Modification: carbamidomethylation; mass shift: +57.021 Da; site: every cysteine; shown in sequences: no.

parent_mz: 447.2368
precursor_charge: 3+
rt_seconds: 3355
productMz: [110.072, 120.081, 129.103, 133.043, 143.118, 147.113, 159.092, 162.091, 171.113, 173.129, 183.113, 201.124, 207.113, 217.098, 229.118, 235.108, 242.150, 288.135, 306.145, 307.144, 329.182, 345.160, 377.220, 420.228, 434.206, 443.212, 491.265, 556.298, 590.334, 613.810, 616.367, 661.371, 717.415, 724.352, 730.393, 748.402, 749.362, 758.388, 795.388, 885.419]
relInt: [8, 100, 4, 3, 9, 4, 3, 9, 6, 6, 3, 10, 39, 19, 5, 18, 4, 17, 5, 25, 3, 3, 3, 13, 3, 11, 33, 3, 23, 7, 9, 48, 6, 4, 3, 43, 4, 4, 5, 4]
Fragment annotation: 885.42: y8; 443.21: y8 2+; 556.30: y10 2+ +LL; 613.81: y11 2+ +D; 229.12: b2 +LD; 434.21: y8-H2O 2+; 661.37: b6-H2O; 201.12: a2; 110.07: immonium H
Call: LDLLHSEQSAAR
Match probability: 90%
Precursor error: -0.5 ppm
Bond coverage: 3 of 11
Protein: Golgin subfamily A member 4 (Golga4, Q91VW5)
Organism: Mus musculus
Residues the ladder does not order: H5-R12

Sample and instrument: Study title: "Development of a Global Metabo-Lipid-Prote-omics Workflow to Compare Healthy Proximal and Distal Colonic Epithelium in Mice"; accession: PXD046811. Derived from Mus musculus. The sample: genotype: wild type; health: healthy. For digestion, trypsin was used. The fragmentation method was HCD, and the measurements were made on Q Exactive HF-X.